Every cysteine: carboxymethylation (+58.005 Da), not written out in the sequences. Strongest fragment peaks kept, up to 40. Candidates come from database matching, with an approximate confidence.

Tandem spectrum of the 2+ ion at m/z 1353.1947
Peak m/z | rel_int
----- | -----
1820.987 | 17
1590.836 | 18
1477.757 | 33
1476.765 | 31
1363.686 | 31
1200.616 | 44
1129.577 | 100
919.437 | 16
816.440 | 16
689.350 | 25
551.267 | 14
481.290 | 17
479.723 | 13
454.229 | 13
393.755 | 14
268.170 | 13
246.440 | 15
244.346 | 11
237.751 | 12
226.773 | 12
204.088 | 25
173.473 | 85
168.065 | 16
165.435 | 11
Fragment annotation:
551.27,b5-NH3
689.35,y7
919.44,y9
1129.58,y11
1200.62,y12
1363.69,y13
1476.77,y14
1477.76,y14 iso1
Likeliest peptide: WNPVAGASGYLILYAPLTEGLAGDEK
Conf.: weak
Observed mass: 2704.375 Da

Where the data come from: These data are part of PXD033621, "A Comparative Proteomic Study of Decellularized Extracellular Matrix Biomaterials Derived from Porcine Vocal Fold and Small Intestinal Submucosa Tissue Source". organism=Sus scrofa. The sample: material: vocal fold; treatment: decellularized. enzyme=trypsin. Mass spectrometer used: Orbitrap Fusion.